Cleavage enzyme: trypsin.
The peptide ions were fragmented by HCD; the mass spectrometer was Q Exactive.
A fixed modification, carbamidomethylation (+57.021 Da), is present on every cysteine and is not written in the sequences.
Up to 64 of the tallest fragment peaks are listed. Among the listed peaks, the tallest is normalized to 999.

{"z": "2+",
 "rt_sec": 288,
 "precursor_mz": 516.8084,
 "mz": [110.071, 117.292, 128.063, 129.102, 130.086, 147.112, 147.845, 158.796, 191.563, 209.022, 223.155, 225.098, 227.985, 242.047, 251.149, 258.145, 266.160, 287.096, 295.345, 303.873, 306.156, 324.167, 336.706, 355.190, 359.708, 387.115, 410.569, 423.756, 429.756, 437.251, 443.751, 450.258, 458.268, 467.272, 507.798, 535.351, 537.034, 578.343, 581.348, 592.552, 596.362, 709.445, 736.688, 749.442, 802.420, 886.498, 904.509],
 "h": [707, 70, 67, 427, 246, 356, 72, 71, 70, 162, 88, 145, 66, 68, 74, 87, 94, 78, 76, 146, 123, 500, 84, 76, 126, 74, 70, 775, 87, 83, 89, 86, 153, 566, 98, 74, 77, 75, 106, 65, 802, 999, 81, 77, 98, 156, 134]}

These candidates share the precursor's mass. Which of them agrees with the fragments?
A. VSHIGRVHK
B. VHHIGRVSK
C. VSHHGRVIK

A = VSHIGRVHK. Totals of matched b and y ions: 10 for A, 4 for B and 7 for C.

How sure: 0.99
Peak identities:
- 709.445: y6
- 596.362: y5
- 423.756: y7^2
- 110.071: imm H
- 467.272: y8^2
- 324.167: b3
- 129.102: y1-H2O
- 147.112: y1
- 130.086: y1-NH3
- 886.498: b8
- 458.268: y8-H2O^2
- 225.098: int SH
- 306.156: b3-H2O
- 507.798: precursor-H2O^2
- 266.160: y2-H2O
- 443.751: b8^2
- 223.155: int HI-CO
- 450.258: int GRVH
- 437.251: b4
- 749.442: b7
- 251.149: int HI